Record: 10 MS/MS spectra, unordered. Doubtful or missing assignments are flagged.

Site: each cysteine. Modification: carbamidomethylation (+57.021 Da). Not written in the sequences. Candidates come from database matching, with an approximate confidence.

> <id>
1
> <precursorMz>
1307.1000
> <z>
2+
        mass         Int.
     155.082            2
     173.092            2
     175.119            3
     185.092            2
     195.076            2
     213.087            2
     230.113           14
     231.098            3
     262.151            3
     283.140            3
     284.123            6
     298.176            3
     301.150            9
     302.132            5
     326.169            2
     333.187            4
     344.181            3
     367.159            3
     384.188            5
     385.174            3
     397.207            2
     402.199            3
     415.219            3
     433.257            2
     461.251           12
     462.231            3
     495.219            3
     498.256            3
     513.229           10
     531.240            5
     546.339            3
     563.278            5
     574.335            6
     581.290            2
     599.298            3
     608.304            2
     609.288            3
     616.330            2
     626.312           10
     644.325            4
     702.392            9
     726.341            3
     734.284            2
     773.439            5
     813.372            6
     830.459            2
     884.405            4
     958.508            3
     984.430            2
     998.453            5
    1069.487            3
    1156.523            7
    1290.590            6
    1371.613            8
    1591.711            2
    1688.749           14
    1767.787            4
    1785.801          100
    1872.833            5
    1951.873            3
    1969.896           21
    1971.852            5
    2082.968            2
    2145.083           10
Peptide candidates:
1) TQATELPSPPGYSQSANASYTEASR [highly likely, 90%]
Theoretical neutral mass: 2612.1991 Da
Source protein: ER membrane protein complex subunit 4 (LOC118273506, A0A9R0DB06)
Identified fragments: 155.082 [int(PG)] | 173.092 [int(AT)] | 175.119 [y1] | 185.092 [int(PS)] | 213.087 [b2-NH3] | 230.113 [b2] | 231.098 [int(TE)] | 262.151 [y2] | 283.140 [b3-H2O] | 284.123 [b3-NH3] | 298.176 [int(LPS)] | 301.150 [b3] | 302.132 [int(ATE)] | 326.169 [int(TEL-H2O)] | 333.187 [y3] | 344.181 [int(TEL)] | 384.188 [b4-H2O] | 385.174 [b4-NH3] | 402.199 [b4] | 415.219 [int(ATEL)] | 462.231 [y4] | 513.229 [b5-H2O] | 531.240 [b5] | 563.278 [y5] | 616.330 [a6] | 626.312 [b6-H2O] | 644.325 [b6] | 726.341 [y6] | 813.372 [y7] | 884.405 [y8] | 998.453 [y9] | 1069.487 [y10] | 1156.523 [y11] | 1371.613 [y13] | 1688.749 [y16] | 1767.787 [y17-H2O] | 1785.801 [y17] | 1872.833 [y18] | 1951.873 [y19-H2O] | 1969.896 [y19] | 2082.968 [y20]

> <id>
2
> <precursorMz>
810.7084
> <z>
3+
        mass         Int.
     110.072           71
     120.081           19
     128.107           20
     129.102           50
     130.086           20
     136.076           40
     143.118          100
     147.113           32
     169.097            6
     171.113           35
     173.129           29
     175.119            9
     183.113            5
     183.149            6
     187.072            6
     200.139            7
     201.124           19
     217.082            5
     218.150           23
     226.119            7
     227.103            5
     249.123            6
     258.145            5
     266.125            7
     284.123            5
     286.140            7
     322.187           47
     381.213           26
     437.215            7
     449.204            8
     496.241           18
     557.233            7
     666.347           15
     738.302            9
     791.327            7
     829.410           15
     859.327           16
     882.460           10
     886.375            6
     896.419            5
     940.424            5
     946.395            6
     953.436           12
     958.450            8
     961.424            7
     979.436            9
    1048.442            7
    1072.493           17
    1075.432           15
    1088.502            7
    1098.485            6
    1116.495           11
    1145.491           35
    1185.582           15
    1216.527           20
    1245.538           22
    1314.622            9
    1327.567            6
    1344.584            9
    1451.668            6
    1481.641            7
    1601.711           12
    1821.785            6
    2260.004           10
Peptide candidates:
1) AVSDKDDFTHELNEYGIDYAK [almost certain, 99%]
Theoretical neutral mass: 2429.1023 Da
Identified fragments: 110.072 [Imm-H] | 120.081 [Imm-F] | 129.102 [y1-H2O] | 130.086 [y1-NH3] | 136.076 [Imm-Y] | 143.118 [a2] | 147.113 [y1] | 171.113 [b2] | 200.139 [y2-H2O] | 201.124 [y2-NH3] | 218.150 [y2] | 249.123 [int(FT)] | 258.145 [b3] | 286.140 [int(GID)] | 381.213 [y3] | 449.204 [int(YGID)] | 496.241 [y4] | 666.347 [y6] | 829.410 [y7] | 958.450 [y8] | 961.424 [b9-H2O] | 979.436 [b9] | 1072.493 [y9] | 1088.502 [a10] | 1098.485 [b10-H2O] | 1116.495 [b10] | 1185.582 [y10] | 1245.538 [b11] | 1314.622 [y11] | 1451.668 [y12] | 1601.711 [b14] | 1821.785 [b16] | 2260.004 [y19]

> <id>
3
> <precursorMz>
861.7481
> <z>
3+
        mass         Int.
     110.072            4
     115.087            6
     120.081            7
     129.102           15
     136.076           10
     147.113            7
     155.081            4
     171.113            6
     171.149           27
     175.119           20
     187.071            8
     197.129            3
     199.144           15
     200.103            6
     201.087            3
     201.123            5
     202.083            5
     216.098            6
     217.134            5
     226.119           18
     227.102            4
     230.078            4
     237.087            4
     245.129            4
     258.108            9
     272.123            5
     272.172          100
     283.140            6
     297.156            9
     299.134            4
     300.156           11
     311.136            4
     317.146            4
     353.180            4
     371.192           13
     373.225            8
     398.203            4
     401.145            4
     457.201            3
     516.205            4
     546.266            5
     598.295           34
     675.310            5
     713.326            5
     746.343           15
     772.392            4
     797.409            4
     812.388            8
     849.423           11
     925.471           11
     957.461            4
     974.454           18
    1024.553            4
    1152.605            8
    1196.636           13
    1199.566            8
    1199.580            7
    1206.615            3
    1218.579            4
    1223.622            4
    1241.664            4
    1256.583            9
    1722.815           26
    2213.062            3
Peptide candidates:
1) VVGDPFKPETEQGPQIDAEQQN(deam)R [highly likely, 85%]
Theoretical neutral mass: 2582.2249 Da
Source protein: Aldehyde dehydrogenase, mitochondrial (LOC118273932, A0A2H1VQY3)
Identified fragments: 120.081 [Imm-F] | 171.149 [a2] | 175.119 [y1] | 199.144 [b2] | 272.123 [int(VGD)] | 283.140 [int(QGP)] | 300.156 [int(IDA)] | 353.180 [b4-H2O] | 371.192 [b4] | 373.225 [int(PFK)] | 457.201 [int(AEQQ)] | 546.266 [y4] | 675.310 [y5] | 746.343 [y6] | 974.454 [y8] | 1199.566 [y10] | 1256.583 [y11] | 2213.062 [y19]

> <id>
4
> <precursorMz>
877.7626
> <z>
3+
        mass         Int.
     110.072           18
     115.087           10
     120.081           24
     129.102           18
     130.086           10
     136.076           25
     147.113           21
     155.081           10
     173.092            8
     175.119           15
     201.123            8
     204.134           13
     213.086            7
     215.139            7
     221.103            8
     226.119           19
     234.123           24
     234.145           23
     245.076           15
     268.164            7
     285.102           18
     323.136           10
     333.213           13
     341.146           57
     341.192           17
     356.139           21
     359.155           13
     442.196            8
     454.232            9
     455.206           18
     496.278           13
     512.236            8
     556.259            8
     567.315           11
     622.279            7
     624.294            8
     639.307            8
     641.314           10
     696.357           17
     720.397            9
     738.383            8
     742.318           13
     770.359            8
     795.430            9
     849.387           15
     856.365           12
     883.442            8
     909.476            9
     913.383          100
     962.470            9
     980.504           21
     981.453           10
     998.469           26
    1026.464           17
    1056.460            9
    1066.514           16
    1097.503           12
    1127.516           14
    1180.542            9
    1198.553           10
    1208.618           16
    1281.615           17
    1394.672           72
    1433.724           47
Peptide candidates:
1) M(ox)HAVTGENGIATPQDLANVEAYVSK [highly likely, 95%]
Theoretical neutral mass: 2630.2646 Da
Identified fragments: 110.072 [Imm-H] | 129.102 [y1-H2O] | 130.086 [y1-NH3] | 136.076 [Imm-Y] | 147.113 [y1] | 155.081 [int(AT-H2O)] | 173.092 [int(AT)] | 201.123 [int(VT)] | 221.103 [b2-CH4SO] | 226.119 [int(PQ)] | 234.145 [y2] | 285.102 [b2] | 333.213 [y3] | 341.146 [int(PQD)] | 356.139 [b3] | 442.196 [int(TPQD)] | 454.232 [int(PQDL)] | 455.206 [b4] | 496.278 [y4] | 556.259 [b5] | 567.315 [y5] | 639.307 [b13-H2O²⁺] | 696.357 [y6] | 742.318 [b7] | 795.430 [y7] | 849.387 [b9-CH4SO] | 856.365 [b8] | 909.476 [y8] | 913.383 [b9] | 962.470 [b10-CH4SO] | 980.504 [y9] | 998.469 [a10] | 1026.464 [b10] | 1097.503 [b11] | 1180.542 [b12-H2O] | 1198.553 [b12] | 1208.618 [y11] | 1433.724 [y13]

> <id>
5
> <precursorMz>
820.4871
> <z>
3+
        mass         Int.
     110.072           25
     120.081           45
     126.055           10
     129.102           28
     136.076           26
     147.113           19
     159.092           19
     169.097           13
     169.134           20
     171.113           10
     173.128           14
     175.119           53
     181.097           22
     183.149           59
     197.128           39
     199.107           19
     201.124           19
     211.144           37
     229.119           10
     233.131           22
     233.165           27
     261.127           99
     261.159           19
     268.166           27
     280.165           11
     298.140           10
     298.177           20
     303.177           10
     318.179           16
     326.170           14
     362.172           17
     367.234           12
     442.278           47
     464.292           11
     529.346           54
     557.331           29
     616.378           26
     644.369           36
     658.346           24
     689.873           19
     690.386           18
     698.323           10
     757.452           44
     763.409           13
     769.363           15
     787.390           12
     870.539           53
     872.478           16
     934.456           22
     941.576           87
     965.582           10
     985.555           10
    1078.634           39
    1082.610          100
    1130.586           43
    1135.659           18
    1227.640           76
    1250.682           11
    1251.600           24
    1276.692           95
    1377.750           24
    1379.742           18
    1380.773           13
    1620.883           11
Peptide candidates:
1) IPPAVVKPYIPTVPLDLSPEAIK picked at isotope +2 [highly likely, 90%]
Theoretical neutral mass: 2456.4294 Da
Identified fragments: 129.102 [y1-H2O] | 136.076 [Imm-Y] | 147.113 [y1] | 183.149 [a2] | 211.144 [b2] | 268.166 [int(PAV)] | 280.165 [int(PTV-H2O)] | 298.140 [int(PEA)] | 298.177 [int(PTV)] | 326.170 [int(PLD)] | 367.234 [int(PAVV)] | 557.331 [y5] | 644.369 [y6] | 690.386 [y13²⁺] | 757.452 [y7] | 872.478 [y8] | 965.582 [b9] | 985.555 [y9] | 1082.610 [y10]

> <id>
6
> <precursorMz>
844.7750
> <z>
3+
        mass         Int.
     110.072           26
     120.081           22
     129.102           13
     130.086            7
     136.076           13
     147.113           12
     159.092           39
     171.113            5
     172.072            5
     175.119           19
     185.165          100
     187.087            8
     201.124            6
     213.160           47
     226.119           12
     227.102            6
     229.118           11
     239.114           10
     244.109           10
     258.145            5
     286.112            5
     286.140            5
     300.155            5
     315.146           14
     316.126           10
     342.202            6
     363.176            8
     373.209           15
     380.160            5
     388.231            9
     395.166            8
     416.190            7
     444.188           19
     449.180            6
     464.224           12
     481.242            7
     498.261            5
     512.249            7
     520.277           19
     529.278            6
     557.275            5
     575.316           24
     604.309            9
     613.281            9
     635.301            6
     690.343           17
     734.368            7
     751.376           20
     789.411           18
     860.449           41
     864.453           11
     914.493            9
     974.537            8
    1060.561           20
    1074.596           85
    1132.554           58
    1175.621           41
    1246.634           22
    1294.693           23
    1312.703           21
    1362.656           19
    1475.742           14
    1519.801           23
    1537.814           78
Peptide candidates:
1) VIGNNYFSVPQHTPLIFSEVGGR picked at isotope +1 [almost certain, 99%]
Theoretical neutral mass: 2530.2969 Da
Source protein: WD repeat-containing protein 48 homolog (LOC118279272, A0A2H1W447)
Identified fragments: 110.072 [Imm-H] | 120.081 [Imm-F] | 136.076 [Imm-Y] | 171.113 [int(IG)] | 172.072 [int(GN)] | 175.119 [y1] | 185.165 [a2] | 201.124 [int(EV-CO)] | 213.160 [b2] | 226.119 [int(PQ)] | 229.118 [int(EV)] | 239.114 [int(HT)] | 286.112 [int(GNN)] | 286.140 [int(EVG)] | 363.176 [int(PQH)] | 388.231 [y4] | 449.180 [int(GNNY)] | 464.224 [int(PQHT)] | 481.242 [b5-NH3] | 604.309 [y6] | 751.376 [y7] | 864.453 [y8] | 1074.596 [y10] | 1294.693 [y12-H2O] | 1312.703 [y12] | 1519.801 [y14-H2O] | 1537.814 [y14]

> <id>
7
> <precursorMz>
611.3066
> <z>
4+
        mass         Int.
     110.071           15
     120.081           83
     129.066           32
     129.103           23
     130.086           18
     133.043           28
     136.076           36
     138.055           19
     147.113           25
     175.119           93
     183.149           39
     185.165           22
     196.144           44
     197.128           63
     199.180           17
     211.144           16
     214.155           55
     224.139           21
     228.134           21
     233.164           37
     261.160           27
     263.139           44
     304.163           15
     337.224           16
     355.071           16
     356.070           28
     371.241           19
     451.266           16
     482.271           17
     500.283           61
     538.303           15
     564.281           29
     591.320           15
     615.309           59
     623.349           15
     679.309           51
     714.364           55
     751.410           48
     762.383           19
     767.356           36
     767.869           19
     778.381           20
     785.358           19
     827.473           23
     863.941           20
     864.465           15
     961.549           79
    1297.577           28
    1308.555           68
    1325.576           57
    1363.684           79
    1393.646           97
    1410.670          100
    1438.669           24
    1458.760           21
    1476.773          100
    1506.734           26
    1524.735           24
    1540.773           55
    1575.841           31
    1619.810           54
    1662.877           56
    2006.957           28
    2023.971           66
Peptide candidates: no reliable match

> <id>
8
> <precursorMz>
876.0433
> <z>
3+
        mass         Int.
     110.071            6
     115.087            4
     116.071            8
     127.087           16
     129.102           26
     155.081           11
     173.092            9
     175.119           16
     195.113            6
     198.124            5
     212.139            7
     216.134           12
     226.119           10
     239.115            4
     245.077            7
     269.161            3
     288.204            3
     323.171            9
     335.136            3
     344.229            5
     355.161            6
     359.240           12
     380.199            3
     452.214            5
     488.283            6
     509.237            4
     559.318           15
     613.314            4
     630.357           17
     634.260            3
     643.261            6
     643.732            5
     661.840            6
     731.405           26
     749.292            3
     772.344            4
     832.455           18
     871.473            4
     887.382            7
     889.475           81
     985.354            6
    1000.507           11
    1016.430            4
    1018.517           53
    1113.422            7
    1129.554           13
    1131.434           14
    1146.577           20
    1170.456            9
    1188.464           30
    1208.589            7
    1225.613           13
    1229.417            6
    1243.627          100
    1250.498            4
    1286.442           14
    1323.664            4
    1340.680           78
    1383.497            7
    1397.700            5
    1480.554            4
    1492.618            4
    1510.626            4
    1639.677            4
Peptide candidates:
1) SKKS(ph)DDEDDEGPPQEGTTAAEAIR [more likely than not, 70%]
2) SKKS(ph)DDEDEDGPPQEGTTAAEAIR [less likely, 15%]
Identified fragments, taking the likeliest candidate: 127.087 [int(GP-CO)] | 155.081 [int(GP)] | 173.092 [int(TA)] | 175.119 [y1] | 195.113 [int(PP)] | 198.124 [b2-H2O] | 216.134 [b2] | 226.119 [int(PQ)] | 245.077 [int(DE)] | 288.204 [y2] | 323.171 [int(PPQ)] | 344.229 [b3] | 355.161 [int(PQE)] | 359.240 [y3] | 452.214 [int(PPQE)] | 488.283 [y4] | 509.237 [int(PPQEG)] | 559.318 [y5] | 613.314 [y12-H2O²⁺] | 630.357 [y6] | 643.261 [b12-H3PO4²⁺] | 661.840 [y13-H2O²⁺] | 731.405 [y7] | 772.344 [b7-H3PO4] | 832.455 [y8] | 887.382 [b8-H3PO4] | 889.475 [y9] | 985.354 [b8] | 1000.507 [y10-H2O] | 1018.517 [y10] | 1129.554 [y11-NH3] | 1131.434 [b10-H3PO4] | 1146.577 [y11] | 1188.464 [b11-H3PO4] | 1225.613 [y12-H2O] | 1229.417 [b10] | 1243.627 [y12] | 1286.442 [b11] | 1323.664 [y13-NH3] | 1340.680 [y13] | 1383.497 [b12] | 1397.700 [y14] | 1480.554 [b13] | 1510.626 [b14-H3PO4] | 1639.677 [b15-H3PO4]

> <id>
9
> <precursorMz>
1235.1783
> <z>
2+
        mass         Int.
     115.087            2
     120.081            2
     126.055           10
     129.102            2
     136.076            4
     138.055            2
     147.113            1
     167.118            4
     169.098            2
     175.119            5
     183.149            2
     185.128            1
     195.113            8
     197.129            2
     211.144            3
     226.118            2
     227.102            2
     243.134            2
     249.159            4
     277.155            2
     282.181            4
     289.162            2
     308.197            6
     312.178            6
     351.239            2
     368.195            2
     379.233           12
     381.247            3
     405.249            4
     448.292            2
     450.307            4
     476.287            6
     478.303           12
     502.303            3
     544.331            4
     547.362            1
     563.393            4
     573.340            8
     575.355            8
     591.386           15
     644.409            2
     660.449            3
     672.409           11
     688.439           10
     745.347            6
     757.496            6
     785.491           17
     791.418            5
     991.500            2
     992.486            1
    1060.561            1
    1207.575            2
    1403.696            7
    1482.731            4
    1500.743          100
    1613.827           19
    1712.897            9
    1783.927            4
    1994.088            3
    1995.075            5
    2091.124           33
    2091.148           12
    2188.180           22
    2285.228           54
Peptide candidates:
1) LAPPPPLAVLPPVSEAEGW(kyn)AALGGR [highly likely, 85%]
Theoretical neutral mass: 2468.3427 Da
Identified fragments: 167.118 [b2-H2O] | 169.098 [int(AP)] | 175.119 [y1] | 183.149 [int(PL-CO)] | 185.128 [b2] | 195.113 [int(PP)] | 197.129 [int(PV)] | 211.144 [int(PL)] | 282.181 [b3] | 289.162 [y3] | 308.197 [int(PPL)] | 351.239 [a4] | 379.233 [b4] | 381.247 [int(PLAV)] | 405.249 [int(PPPL)] | 448.292 [a5] | 476.287 [b5] | 478.303 [int(PPLAV)] | 502.303 [int(PPPPL)] | 573.340 [b6] | 575.355 [int(PPPLAV)] | 591.386 [int(PPLAVL)] | 791.418 [y8] | 991.500 [y10] | 1207.575 [y12] | 1403.696 [y14] | 1482.731 [y15-H2O] | 1500.743 [y15] | 1613.827 [y16] | 1712.897 [y17] | 1783.927 [y18] | 1994.088 [y20] | 1995.075 [y20 iso1] | 2091.124 [y21] | 2188.180 [y22] | 2285.228 [y23]

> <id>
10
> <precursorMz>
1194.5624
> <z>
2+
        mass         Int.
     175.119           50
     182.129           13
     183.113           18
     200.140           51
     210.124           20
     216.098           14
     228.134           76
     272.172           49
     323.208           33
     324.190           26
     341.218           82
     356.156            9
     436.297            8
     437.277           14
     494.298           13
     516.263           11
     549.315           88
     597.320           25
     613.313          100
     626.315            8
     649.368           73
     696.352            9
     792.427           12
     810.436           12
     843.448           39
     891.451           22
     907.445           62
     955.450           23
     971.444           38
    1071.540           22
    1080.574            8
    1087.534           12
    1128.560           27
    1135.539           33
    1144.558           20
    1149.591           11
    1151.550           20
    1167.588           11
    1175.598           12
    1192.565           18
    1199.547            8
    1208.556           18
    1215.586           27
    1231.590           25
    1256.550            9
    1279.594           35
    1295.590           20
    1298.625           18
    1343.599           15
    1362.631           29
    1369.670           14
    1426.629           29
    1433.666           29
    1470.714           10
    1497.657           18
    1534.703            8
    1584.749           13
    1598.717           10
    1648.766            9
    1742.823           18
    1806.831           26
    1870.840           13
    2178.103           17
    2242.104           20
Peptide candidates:
1) QVLLGTNTAM(ox)SGPMPNM(diox)PPMPR [about even, 40%]
Identified fragments: 175.119 [y1] | 200.140 [a2] | 210.124 [b2-H2O] | 228.134 [b2] | 272.172 [y2] | 323.208 [b3-H2O] | 324.190 [b3-NH3] | 341.218 [b3] | 436.297 [b4-H2O] | 437.277 [b4-NH3] | 494.298 [b5-NH3] | 597.320 [y5] | 810.436 [b8-NH3] | 971.444 [y8] | 1199.547 [y10] | 1256.550 [y11] | 1343.599 [y12] | 1426.629 [y13-CH4SO] | 1598.717 [y15-CH4SO] | 1870.840 [b18-H2O]

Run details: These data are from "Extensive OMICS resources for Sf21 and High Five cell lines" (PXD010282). Species listed for the study: Spodoptera frugiperda and Trichoplusia ni. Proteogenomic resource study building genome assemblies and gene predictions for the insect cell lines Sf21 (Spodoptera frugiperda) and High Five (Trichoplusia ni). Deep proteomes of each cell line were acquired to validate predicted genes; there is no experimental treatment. The proteins underwent trypsin digestion. The software merged each recognised isotope cluster into one peak at charge 1.